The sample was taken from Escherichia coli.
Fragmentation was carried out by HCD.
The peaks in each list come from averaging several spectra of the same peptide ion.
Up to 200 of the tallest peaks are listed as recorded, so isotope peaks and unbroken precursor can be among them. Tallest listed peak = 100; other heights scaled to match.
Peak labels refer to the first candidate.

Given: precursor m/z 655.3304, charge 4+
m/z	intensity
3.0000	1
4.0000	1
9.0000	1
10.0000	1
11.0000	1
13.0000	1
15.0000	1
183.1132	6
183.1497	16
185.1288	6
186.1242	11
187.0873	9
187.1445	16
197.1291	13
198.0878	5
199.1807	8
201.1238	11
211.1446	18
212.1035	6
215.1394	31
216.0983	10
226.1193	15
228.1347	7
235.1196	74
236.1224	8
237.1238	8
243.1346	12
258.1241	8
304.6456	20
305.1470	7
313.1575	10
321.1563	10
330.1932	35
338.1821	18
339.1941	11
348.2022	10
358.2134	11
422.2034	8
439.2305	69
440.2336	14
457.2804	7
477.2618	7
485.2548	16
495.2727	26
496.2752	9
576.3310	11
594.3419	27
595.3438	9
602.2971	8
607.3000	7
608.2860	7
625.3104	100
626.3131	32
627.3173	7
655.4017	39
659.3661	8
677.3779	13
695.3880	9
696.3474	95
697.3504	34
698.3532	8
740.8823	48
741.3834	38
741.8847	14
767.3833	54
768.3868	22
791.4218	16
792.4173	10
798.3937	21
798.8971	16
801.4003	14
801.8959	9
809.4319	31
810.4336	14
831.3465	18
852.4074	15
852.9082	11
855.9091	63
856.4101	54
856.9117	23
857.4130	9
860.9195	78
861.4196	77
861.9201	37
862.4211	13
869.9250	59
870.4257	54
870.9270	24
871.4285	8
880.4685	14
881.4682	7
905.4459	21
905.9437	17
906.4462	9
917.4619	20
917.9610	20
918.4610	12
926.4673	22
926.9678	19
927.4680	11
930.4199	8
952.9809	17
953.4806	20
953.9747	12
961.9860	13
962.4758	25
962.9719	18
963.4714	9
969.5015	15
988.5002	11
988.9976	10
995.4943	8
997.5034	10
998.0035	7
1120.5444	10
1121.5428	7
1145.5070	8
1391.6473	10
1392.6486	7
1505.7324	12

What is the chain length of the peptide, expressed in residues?
Number of residues: 22.

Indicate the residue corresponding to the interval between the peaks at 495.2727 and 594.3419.
The distance between the peaks is 99.0692, which fits the residue mass of valine (V), 99.0684.

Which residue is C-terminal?
R, that is, arginine.

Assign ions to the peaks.
338.1821 y2 +YR
439.2305 y3 +T
625.3104 y4 +W
313.1575 y4++
696.3474 y5 +A
767.3833 y6 +A
880.4685 y7 +I
995.4943 y8 +D
740.8823 y12++
798.3937 y13++ +D
855.9091 y14++ +D
905.4459 y15++ +V
235.1196 b2 +HP
348.2022 b3 +L
495.2727 b4 +F
594.3419 b5 +V
695.3880 b6 +T
809.4319 b7 +N
869.9250 b15++
926.4673 b16++ +I
961.9860 b17++ +A
997.5034 b18++ +A
321.1563 y2-NH3
422.2034 y3-NH3
607.3000 y4-H2O
608.2860 y4-NH3
304.6456 y4-NH3++
330.1932 b3-H2O
477.2618 b4-H2O
576.3310 b5-H2O
677.3779 b6-H2O
339.1941 b6-H2O++
791.4218 b7-H2O
1120.5444 b10-H2O
860.9195 b15-H2O++
917.4619 b16-H2O++
952.9809 b17-H2O++
988.5002 b18-H2O++
183.1132 int. VT-H2O
183.1497 int. PL-CO
185.1288 int. IA
198.0878 int. TN-H2O
201.1238 int. VT
211.1446 int. PL
216.0983 int. TN
258.1241 int. AW
358.2134 int. PLF
457.2804 int. PLFV
236.1224 b2 isotope
305.1470 y4-NH3++ isotope
440.2336 y3 isotope
496.2752 b4 isotope
595.3438 b5 isotope
626.3131 y4 isotope
627.3173 y4 2nd isotope
697.3504 y5 isotope
698.3532 y5 2nd isotope
741.3834 y12++ isotope
741.8847 y12++ 2nd isotope
768.3868 y6 isotope
792.4173 b7-H2O isotope
798.8971 y13++ isotope
810.4336 b7 isotope
856.4101 y14++ isotope
856.9117 y14++ 2nd isotope
857.4130 y14++ 3rd isotope
861.4196 b15-H2O++ isotope
861.9201 b15-H2O++ 2nd isotope
862.4211 b15-H2O++ 3rd isotope
870.4257 b15++ isotope
870.9270 b15++ 2nd isotope
871.4285 b15++ 3rd isotope
881.4682 y7 isotope
905.9437 y15++ isotope
906.4462 y15++ 2nd isotope
917.9610 b16-H2O++ isotope
918.4610 b16-H2O++ 2nd isotope
926.9678 b16++ isotope
927.4680 b16++ 2nd isotope
953.4806 b17-H2O++ isotope
953.9747 b17-H2O++ 2nd isotope
962.4758 b17++ isotope
962.9719 b17++ 2nd isotope
963.4714 b17++ 3rd isotope
988.9976 b18-H2O++ isotope
998.0035 b18++ isotope
1121.5428 b10-H2O isotope

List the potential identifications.
- HPLFVTNVDDTRLDDIAAWTYR: near certain, 99%

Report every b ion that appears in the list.
b2, b3, b4, b5, b6, b7, b15, b16, b17 and b18.

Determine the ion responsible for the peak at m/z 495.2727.
At m/z 495.2727 the ion is b4, which denotes the first 4 residues (HPLF), charge 1+.

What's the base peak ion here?
Ion y4 is the peak at m/z 625.3104: the last 4 residues (WTYR), charge 1+.